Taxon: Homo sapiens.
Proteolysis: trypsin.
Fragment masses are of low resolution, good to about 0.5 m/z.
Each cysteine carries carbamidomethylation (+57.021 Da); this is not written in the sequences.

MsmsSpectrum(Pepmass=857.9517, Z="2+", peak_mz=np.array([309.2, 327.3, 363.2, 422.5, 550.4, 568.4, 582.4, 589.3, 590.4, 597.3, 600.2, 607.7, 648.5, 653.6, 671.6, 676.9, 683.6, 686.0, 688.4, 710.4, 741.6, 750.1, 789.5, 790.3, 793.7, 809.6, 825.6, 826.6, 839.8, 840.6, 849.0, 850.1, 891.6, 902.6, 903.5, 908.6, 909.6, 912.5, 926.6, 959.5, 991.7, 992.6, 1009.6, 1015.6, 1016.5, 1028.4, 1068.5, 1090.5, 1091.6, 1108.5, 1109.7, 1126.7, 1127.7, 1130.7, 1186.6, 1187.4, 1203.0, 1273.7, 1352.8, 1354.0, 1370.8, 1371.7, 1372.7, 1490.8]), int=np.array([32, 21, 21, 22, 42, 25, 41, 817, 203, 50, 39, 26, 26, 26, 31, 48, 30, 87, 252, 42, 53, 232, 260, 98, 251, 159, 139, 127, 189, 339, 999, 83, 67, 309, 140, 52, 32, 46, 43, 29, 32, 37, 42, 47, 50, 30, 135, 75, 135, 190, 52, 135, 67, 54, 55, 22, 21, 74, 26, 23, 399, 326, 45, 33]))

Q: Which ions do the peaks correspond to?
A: 363.2 = y3 +TSR, 589.3 = y5 +PE, 688.4 = y6 +V, 789.5 = y7 +T, 902.6 = y8 +L, 1015.6 = y9 +I, 1186.6 = y11 +GN, 1273.7 = y12 +S, 1370.8 = y13 +P, 686.0 = y13++, 750.1 = y14++ +K, 793.7 = y15++ +S, 926.6 = b9, 1126.7 = b11 +TV, 327.3 = b3-H2O, 568.4 = b6-H2O, 908.6 = b9-H2O, 1009.6 = b10-H2O, 1108.5 = b11-H2O, 849.0 = p-H2O++, 590.4 = y5 isotope, 790.3 = y7 isotope, 903.5 = y8 isotope, 1127.7 = b11 isotope, 1371.7 = y13 isotope

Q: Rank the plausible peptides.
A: ESKPSGNILTVPETSR
How sure: 99%
Competing matches: none found

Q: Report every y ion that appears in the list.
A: y3, y5, y6, y7, y8, y9, y11, y12, y13, y14 and y15.

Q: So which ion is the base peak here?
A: The peak at m/z 849.0 is assigned to p-H2O++, which represents the whole peptide after loss of water.

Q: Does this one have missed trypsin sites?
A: None present.